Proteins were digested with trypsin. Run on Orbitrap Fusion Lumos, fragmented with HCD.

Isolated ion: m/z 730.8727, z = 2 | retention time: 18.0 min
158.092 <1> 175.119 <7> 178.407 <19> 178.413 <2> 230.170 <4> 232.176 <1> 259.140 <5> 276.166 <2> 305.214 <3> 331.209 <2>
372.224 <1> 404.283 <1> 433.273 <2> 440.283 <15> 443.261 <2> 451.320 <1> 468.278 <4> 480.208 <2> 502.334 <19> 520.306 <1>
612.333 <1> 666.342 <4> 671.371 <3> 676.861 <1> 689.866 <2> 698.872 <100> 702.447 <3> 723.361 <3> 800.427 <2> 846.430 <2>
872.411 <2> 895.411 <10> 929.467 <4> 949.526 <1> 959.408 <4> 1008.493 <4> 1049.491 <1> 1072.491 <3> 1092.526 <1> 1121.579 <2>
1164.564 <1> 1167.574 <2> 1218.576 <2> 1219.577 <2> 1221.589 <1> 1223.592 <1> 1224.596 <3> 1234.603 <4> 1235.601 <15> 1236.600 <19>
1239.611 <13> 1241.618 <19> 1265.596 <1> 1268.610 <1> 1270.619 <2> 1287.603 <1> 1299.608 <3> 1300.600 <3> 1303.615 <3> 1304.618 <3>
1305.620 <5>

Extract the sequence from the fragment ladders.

A neutral mass of 1459.731 Da follows from the precursor at m/z 730.8727 with charge 2+.

Here is the y series, read from the C-terminus and starting from water plus a proton (19.018):
y1 175.119: +156.101 = R
y2 276.166: +101.047 = T
y4 502.334: +226.168 = maybe L/I + L/I
y? 846.430: +344.096 = an unresolved gap
Last y -> MH+ (whole peptide): 614.31 = a gap, perhaps M(+15.99) + Y, after taking off the terminal +304.21

Stepping through the b ions from the N-terminus, beginning from a proton (1.007):
b1 468.278: +467.271 = Y with the terminal +304.21
b? 959.408: +491.130 = an unresolved gap
b? 1072.491: +113.083 = L/I
MH+ - H2O - last b ion: 370.24 = an unresolved gap

Across the two ladders, b 468.278 to the complement of y 846.430: 147.04 = M(+15.99)
Across the two ladders, b 1072.491 to the complement of y 276.166: 113.09 = L/I

Putting the steps together: (tmtpro)-YM(ox)(344.096 Da)LLTR. This is not a full sequence. L is written for L/I.

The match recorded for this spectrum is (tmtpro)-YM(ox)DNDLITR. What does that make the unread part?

DND weighs 344.097, for the gap of 344.096.
Whole peptide: calculated 1459.730 Da, measured 1459.731.

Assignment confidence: 0.99
Explained peaks: y1 (175.119) | y2 (276.166) | y4 (502.334) | y7 (846.430) | b1 (468.278) | b5 (959.408) | b6 (1072.491) | y1-NH3 (158.092) | y2-NH3 (259.140) | y3-NH3 (372.224) | y8-CH4SO (929.467) | b3-CH4SO (666.342) | b5-CH4SO (895.411) | b6-CH4SO (1008.493) | b7-CH4SO (1121.579) | b7-H2O (1167.574) | b8-H2O (1268.610) | a1 (440.283) | p-CH4SO 2+ (698.872) | intact tag (305.214)